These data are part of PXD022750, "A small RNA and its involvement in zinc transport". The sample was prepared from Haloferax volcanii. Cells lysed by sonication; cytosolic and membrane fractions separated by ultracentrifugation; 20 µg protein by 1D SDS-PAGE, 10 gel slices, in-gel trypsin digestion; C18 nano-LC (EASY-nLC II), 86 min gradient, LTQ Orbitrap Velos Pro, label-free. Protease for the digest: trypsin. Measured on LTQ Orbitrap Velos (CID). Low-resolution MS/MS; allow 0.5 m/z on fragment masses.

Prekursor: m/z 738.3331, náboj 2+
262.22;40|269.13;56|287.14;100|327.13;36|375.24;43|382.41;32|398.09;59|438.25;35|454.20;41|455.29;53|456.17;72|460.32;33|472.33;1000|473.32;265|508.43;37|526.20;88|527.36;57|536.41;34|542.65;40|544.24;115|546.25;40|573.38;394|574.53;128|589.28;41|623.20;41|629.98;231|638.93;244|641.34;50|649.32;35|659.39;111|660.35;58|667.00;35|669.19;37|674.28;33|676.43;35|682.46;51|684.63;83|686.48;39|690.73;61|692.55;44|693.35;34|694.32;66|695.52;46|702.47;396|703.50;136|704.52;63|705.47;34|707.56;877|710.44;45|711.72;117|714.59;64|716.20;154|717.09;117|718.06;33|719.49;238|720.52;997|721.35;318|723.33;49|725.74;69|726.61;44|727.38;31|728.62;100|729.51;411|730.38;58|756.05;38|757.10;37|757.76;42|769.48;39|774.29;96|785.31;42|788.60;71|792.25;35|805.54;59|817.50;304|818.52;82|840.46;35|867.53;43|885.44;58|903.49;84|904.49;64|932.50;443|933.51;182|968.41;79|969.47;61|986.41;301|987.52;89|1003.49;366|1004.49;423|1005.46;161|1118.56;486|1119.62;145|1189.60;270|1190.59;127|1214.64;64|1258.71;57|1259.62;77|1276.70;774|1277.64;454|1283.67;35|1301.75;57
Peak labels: 262.22 [y2] | 375.24 [y3] | 472.33 [y4] | 573.38 [y5] | 702.47 [y6] | 817.50 [y7] | 932.50 [y8] | 1003.49 [y9] | 1118.56 [y10] | 1189.60 [y11] | 1276.70 [y12] | 638.93 [y12^2] | 287.14 [b3] | 544.24 [b6] | 659.39 [b7] | 774.29 [b8] | 903.49 [b9] | 1004.49 [b10] | 1214.64 [b12] | 1301.75 [b13] | 1258.71 [y12-H2O] | 1259.62 [y12-NH3] | 629.98 [y12-H2O^2] | 269.13 [b3-H2O] | 456.17 [b5-NH3] | 526.20 [b6-H2O] | 641.34 [b7-H2O] | 885.44 [b9-H2O] | 986.41 [b10-H2O] | 1283.67 [b13-H2O] | 729.51 [precursor-H2O^2] | 574.53 [y5+i] | 660.35 [b7+i] | 703.50 [y6+i] | 818.52 [y7+i] | 933.51 [y8+i] | 987.52 [b10-H2O+i] | 1005.46 [b10+i] | 1119.62 [y10+i] | 1190.59 [y11+i] | 1277.64 [y12+i]
Best candidate: AQSADADDETPLSR (0.99)
Mass error: -1.3 ppm; Intensity explained: 62%; Bond coverage: 12 of 13; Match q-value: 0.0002; Protein: 6-carboxy-5,6,7,8-tetrahydropterin synthase (FQA18_09105, A0A558GB15); Residues whose order the peaks leave open: A1-Q2